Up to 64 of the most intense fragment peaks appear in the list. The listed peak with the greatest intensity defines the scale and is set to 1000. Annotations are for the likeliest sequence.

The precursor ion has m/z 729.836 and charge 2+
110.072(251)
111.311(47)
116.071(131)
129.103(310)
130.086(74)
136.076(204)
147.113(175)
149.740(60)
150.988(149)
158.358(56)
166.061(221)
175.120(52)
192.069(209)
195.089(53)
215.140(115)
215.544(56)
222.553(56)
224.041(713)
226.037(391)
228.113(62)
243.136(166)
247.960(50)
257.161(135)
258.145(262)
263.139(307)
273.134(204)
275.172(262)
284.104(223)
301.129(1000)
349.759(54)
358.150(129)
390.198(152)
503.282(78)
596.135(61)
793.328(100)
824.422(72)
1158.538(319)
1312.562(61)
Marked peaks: 301.129 = b2, 1158.538 = y10, 129.103 = y1-18, 258.145 = y2-17, 275.172 = y2, 110.072 = immonium H, 136.076 = immonium Y, 273.134 = a2, 147.113 = y1, 390.198 = y3, 257.161 = y2-18, 358.150 = b3, 793.328 = b7, 503.282 = y4, 130.086 = y1-17, 824.422 = y7, 1312.562 = b11, 195.089 = int(HG)
Peptide: YHGNYSAYLDQK (0.99)
Modified residues: none; Molecular formula: C66H91N17O21; Monoisotopic mass: 1457.6575 Da; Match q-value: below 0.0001; From protein: Putative ATP-binding protein YdiF (ydiF, O05519); Residues: 240-251; Neutral mass: 1457.657 Da

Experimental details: This sample is of Bacillus subtilis subsp. subtilis str. 168 origin. The peptides come from proteins digested with trypsin. The peptides were measured on Q Exactive.